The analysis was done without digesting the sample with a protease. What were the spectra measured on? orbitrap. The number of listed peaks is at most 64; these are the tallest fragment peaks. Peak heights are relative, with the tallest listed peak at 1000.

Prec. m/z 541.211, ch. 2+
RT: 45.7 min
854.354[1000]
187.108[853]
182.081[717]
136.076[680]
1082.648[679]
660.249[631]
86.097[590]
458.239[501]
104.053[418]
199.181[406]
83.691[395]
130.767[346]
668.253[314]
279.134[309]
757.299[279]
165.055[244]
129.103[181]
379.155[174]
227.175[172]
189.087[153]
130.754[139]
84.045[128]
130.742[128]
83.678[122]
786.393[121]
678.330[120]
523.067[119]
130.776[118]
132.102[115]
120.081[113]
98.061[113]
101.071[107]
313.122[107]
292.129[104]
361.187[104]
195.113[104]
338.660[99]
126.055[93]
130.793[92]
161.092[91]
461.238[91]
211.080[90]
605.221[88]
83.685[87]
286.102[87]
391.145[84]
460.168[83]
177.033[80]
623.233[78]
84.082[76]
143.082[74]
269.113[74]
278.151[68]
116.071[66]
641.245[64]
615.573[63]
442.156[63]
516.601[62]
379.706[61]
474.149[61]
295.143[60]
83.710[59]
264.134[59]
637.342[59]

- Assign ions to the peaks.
  182.081 = y1, 313.122 = y2, 189.087 = b2, 391.145 = b4, 641.245 = b6, 286.102 = b3-H2O, 460.168 = b5-H2O, 623.233 = b6-H2O, 161.092 = a2, 84.045 = immonium Q-NH3, 101.071 = immonium Q, 104.053 = immonium M, 136.076 = immonium Y

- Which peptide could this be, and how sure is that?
  #1 STDSSYQMY [high]

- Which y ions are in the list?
  y1 and y2.